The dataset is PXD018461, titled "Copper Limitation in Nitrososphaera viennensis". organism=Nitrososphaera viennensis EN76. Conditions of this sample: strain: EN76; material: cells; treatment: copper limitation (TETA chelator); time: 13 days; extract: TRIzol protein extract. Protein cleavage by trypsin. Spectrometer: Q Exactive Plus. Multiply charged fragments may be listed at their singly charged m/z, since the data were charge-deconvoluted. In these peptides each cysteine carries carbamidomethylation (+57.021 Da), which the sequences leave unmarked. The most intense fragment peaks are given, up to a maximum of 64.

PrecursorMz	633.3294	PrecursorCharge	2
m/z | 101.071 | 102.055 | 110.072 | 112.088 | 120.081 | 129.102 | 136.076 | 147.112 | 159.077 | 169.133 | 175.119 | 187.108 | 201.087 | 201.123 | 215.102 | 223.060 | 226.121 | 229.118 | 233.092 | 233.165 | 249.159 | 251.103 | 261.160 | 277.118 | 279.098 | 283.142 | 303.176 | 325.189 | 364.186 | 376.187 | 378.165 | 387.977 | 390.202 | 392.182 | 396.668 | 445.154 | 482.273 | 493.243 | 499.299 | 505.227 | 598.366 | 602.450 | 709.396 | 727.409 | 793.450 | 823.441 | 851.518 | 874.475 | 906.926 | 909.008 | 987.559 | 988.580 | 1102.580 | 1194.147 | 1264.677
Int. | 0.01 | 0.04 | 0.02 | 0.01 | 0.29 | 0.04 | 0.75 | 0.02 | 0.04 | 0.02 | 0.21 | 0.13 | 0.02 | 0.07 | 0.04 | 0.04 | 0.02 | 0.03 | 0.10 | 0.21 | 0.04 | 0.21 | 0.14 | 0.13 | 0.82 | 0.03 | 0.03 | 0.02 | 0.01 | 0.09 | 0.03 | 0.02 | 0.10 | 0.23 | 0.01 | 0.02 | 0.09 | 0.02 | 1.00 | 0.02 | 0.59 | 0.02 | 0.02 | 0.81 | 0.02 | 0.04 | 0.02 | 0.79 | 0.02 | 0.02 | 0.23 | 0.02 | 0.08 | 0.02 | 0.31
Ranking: {"YDLFEVPVQR": "99%"}
Mods: none
Chemical formula: C59H88N14O17
Error: -0.7 ppm
Explained intensity: 86%
Cleavages seen: 8 of 9
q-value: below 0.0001
Protein match: succinate dehydrogenase (sdhB, A0A060HCL0)
Measured neutral mass: 1264.644 Da
Residues the ladder does not order: P7-V8
Explained peaks: y1+ (175.119), y2+ (303.176), y4+ (499.299), y5+ (598.366), y6+ (727.409), y7+ (874.475), y8+ (987.559), y9+ (1102.580), b2+ (279.098), b3+ (392.182), y4-NH3+ (482.273), y6-H2O+ (709.396), a2+ (251.103), a3+ (364.186), internal DL-CO (201.123), internal DL (229.118), internal LF-CO (233.165), internal LF (261.160), internal FE (277.118), internal PVQ (325.189), internal DLF (376.187), internal LFE (390.202), internal DLFE (505.227), imm(Q) (101.071), imm(E) (102.055), imm(R-NH3) (112.088), imm(F) (120.081), imm(Y) (136.076)